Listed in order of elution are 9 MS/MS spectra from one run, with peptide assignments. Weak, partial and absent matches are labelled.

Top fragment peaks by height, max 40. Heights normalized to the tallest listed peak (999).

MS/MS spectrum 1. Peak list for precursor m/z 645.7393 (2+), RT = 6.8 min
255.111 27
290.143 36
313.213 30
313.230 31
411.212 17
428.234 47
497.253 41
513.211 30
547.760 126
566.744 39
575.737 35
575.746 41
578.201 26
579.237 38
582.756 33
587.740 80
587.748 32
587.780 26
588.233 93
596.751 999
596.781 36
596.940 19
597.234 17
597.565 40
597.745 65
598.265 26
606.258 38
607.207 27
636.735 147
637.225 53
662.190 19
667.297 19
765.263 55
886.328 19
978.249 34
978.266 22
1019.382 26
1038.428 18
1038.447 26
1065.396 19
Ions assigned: 290.14 y2 | 978.27 y6 | 313.21 b2 | 428.23 b3 | 765.26 y5-H3PO4 | 411.21 b3-NH3 | 497.25 b4-H3PO4 | 578.20 b4-NH3 | 596.75 p-H3PO4 2+ | 636.74 p-H2O 2+ | 637.23 p-NH3 2+
Candidate peptides:
1) RRDS[Phospho]YY[Phospho]DR: 75%
2) RRDS[Phospho]Y[Phospho]YDR: 15%
Observed mass: 1289.464 Da

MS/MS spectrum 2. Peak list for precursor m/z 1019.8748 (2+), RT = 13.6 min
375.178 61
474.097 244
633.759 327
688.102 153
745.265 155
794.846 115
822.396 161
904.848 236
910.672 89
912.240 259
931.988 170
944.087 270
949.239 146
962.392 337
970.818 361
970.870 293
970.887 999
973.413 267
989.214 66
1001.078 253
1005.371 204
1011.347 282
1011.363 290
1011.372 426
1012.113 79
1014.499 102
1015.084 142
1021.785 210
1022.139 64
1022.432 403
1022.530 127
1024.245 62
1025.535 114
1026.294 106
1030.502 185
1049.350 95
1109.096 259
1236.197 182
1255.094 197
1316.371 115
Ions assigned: 904.85 y14 2+ | 474.10 b3 | 1316.37 b10 | 970.89 p-H3PO4 2+ | 1011.36 p-NH3 2+
Candidate peptides:
1) DDY[Phospho]PSRGY[Phospho]SDRDGYGR: 20%
2) DDY[Phospho]PSRGYS[Phospho]DRDGYGR: 10%
3) DDY[Phospho]PS[Phospho]RGYSDRDGYGR: 10%
4) something else: 60%
Observed mass: 2037.735 Da

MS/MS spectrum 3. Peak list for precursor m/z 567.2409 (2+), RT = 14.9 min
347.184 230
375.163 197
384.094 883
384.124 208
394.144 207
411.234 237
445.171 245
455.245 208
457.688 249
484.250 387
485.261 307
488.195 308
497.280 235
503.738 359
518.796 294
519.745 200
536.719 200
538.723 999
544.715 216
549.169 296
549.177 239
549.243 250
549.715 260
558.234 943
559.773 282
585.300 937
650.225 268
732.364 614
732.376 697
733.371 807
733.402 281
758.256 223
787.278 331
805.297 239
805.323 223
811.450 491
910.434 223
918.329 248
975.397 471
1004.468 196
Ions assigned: 484.25 y4 | 585.30 y5 | 732.36 y6 | 975.40 y7 | 488.20 y7 2+ | 538.72 y8 2+ | 549.18 b4 | 650.23 b5 | 787.28 b6 | 394.14 b6 2+ | 384.09 b3-H2O | 558.23 p-H2O 2+
Candidate peptides:
1) GTY[Phospho]FTHEAK: 99%
PTMs: phosphorylation on Y3
Calculated mass: 1132.4590 Da
Error: +7.2 ppm
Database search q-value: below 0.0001
Observed mass: 1132.467 Da

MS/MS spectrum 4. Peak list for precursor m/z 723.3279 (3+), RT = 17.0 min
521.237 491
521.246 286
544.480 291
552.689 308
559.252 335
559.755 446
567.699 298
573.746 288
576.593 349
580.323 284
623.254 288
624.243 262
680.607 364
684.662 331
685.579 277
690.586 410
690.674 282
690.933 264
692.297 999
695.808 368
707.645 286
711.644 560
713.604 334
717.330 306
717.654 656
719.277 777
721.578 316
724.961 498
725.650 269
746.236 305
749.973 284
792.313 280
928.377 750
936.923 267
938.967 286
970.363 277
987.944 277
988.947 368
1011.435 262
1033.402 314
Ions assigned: 936.92 y17 2+ | 1011.44 b19 2+ | 623.25 b6-H2O | 559.25 b11-H3PO4 2+ | 690.67 p-H3PO4 3+ | 717.33 p-H2O 3+ | 717.65 p-NH3 3+ | 559.76 b11-H3PO4 2+ iso1
Candidate peptides:
1) GHTDTEGRPPS[Phospho]PPPTSTPEK: 30%
2) GHTDTEGRPPSPPPTST[Phospho]PEK: 15%
3) GHTDTEGRPPSPPPTS[Phospho]TPEK: 10%
4) something else: 45%
Observed mass: 2166.962 Da

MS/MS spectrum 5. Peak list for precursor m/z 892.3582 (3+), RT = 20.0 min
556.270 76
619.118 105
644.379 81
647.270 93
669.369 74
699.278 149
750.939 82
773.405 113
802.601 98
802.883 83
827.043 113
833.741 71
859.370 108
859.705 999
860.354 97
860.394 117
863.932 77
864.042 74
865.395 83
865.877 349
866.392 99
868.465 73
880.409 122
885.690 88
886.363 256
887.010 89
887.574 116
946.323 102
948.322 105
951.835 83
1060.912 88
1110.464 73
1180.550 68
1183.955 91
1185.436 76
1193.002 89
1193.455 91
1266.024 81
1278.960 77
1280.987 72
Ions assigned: 644.38 y5 | 773.41 y6 | 1180.55 y9 | 946.32 b7 | 951.84 b14 2+ | 699.28 b11-H3PO4 2+ | 859.71 p-H3PO4 3+ | 886.36 p-H2O 3+
Candidate peptides:
1) KY[Phospho]QEDSDPERS[Phospho]DYEEQQLQK: 30%
2) KYQEDS[Phospho]DPERS[Phospho]DYEEQQLQK: 15%
3) KY[Phospho]QEDSDPERSDY[Phospho]EEQQLQK: 10%
4) something else: 45%
Observed mass: 2674.053 Da

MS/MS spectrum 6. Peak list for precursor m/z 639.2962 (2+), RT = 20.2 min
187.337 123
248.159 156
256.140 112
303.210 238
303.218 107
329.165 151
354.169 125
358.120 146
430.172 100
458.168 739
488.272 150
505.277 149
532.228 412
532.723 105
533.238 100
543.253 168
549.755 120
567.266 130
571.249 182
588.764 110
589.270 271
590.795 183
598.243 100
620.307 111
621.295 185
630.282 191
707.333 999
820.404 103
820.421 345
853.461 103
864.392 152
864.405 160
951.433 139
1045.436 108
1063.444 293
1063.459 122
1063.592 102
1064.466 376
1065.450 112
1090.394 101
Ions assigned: 303.21 y2 | 505.28 y4 | 620.31 y5 | 707.33 y6 | 354.17 y6 2+ | 820.42 y7 | 1063.44 y8 | 532.23 y8 2+ | 588.76 y9 2+ | 458.17 b3 | 571.25 b4 | 1045.44 y8-H2O | 430.17 a3 | 630.28 p-H2O 2+
Candidate peptides:
1) TLY[Phospho]ISDSDKR: 99%
PTMs: phosphorylation on Y3
Calculated mass: 1276.5700 Da
Error: +6.1 ppm
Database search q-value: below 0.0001
Observed mass: 1276.578 Da

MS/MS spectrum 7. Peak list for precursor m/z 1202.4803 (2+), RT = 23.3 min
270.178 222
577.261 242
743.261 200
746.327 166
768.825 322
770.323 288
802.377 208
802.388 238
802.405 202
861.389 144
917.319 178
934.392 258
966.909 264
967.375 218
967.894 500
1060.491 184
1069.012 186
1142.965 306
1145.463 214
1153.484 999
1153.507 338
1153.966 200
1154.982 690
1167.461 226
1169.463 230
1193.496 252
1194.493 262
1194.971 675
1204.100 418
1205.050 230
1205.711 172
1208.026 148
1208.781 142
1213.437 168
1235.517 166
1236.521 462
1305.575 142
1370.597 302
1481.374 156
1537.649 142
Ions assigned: 967.38 y9 | 1169.46 y11 | 1235.52 b12 | 1153.48 p-H3PO4 2+
Candidate peptides:
1) SEVYDPSDPTGSDSSAPGSS[Phospho]PER: 25%
2) SEVYDPSDPTGSDSS[Phospho]APGSSPER: 10%
3) SEVYDPSDPTGSDSSAPGS[Phospho]SPER: 10%
4) SEVYDPSDPTGSDS[Phospho]SAPGSSPER: 5%
5) something else: 50%
Observed mass: 2402.946 Da

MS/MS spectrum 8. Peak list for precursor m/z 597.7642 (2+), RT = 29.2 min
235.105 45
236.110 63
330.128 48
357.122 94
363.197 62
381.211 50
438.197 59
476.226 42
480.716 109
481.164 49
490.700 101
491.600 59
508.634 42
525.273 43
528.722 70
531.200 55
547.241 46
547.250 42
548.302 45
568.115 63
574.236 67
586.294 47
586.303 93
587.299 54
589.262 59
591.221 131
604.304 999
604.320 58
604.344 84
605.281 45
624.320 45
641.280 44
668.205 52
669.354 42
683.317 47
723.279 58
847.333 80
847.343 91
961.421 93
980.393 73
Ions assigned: 363.20 y3 | 604.30 y6 | 847.33 y7 | 480.72 y8 2+ | 235.11 b2 | 591.22 b4 | 586.29 y6-H2O | 357.12 LY[Phospho] internal
Candidate peptides:
1) SFLY[Phospho]PGSSTR: 90%
PTMs: phosphorylation on Y4
Calculated mass: 1193.5118 Da
Error: +1.7 ppm
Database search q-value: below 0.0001
Observed mass: 1193.514 Da

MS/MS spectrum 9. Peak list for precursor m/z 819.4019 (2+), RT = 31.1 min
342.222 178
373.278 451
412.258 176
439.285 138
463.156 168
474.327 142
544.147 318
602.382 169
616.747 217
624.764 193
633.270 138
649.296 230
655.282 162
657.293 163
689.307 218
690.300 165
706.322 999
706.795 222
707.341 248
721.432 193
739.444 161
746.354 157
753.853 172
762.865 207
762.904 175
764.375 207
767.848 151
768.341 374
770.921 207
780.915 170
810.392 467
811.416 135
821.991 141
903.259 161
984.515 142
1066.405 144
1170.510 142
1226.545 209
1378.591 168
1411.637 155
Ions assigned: 373.28 y3 | 474.33 y4 | 602.38 y5 | 739.44 y6 | 1226.55 y9 | 649.30 y10 2+ | 1411.64 y11 | 706.32 y11 2+ | 762.87 y12 2+ | 412.26 b4 | 655.28 b5 | 633.27 b10 2+ | 1378.59 b11 | 746.35 b12 2+ | 721.43 y6-H2O | 753.85 y12-H2O 2+ | 810.39 p-H2O 2+ | 544.15 NAY[Phospho]D internal
Candidate peptides:
1) LLNAY[Phospho]DEHQTLLK: 99%
PTMs: phosphorylation on Y5
Calculated mass: 1636.7862 Da
Error: +1.9 ppm
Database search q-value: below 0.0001
Observed mass: 1636.789 Da

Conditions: The biological material was derived from Homo sapiens. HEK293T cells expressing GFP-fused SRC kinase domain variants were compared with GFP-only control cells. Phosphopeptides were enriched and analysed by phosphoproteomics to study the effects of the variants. The proteins had been digested by trypsin.